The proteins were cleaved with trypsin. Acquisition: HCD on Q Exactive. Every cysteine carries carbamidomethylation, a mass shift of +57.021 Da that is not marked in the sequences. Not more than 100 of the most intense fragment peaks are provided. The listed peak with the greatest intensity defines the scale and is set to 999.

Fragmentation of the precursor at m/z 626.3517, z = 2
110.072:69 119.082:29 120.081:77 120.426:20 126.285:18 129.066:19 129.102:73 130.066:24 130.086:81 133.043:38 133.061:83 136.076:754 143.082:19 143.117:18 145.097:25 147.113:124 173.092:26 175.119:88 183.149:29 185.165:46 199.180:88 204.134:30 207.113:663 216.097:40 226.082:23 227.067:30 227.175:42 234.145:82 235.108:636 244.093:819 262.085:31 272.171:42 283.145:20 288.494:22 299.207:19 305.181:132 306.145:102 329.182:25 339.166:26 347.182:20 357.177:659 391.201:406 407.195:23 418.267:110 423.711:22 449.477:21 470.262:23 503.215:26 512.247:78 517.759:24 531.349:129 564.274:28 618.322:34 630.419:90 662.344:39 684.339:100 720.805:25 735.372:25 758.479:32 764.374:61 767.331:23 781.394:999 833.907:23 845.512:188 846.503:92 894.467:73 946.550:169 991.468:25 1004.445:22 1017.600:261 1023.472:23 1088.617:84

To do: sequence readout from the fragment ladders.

The neutral mass is 1250.689 Da for the 2+ precursor at m/z 626.3517.

y series | from C-terminus | start H2O + H+ (19.018):
y1 147.113: +128.095 = K
y2 234.145: +87.032 = S
y3 305.181: +71.036 = A
y4 418.267: +113.086 = L/I
y5 531.349: +113.082 = L/I
y6 630.419: +99.070 = V
y7 758.479: +128.060 = Q
y8 845.512: +87.033 = S
y9 946.550: +101.038 = T
y10 1017.600: +71.050 = A
MH+ exceeds the last y ion by 234.10, corresponding to a gap (could be A + Y, or F + S, or H + P, in either order)

From a start of one proton (1.007), the b ions read from the N-terminal end:
b2 235.108: +234.101 = a gap (could be A + Y, or F + S, or H + P, in either order)
b3 306.145: +71.037 = A
b4 407.195: +101.050 = T

Combined: <234.101>ATSQVLLASK. These steps give only the mass of each gap. Mass does not tell L from I, so L stands for either.

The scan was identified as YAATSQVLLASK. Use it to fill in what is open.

The gap of 234.101 is YA, calculated 234.100.
Peptide mass: 1250.687 Da (calculated).

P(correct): 99%
Fragment matches: 136.076 = immonium Y | 207.113 = a2 | 235.108 = b2 | 1017.600 = y10 | 845.512 = y8 | 946.550 = y9 | 305.181 = y3 | 531.349 = y5 | 147.113 = y1 | 418.267 = y4 | 306.145 = b3 | 630.419 = y6 | 199.180 = int(LL-CO) | 1088.617 = y11 | 234.145 = y2 | 130.086 = y1-NH3 | 129.102 = y1-H2O | 227.175 = int(LL) | 216.097 = int(SQ) | 758.479 = y7 | 173.092 = int(AT) | 145.097 = int(AT-CO) | 407.195 = b4 | 143.082 = int(AA)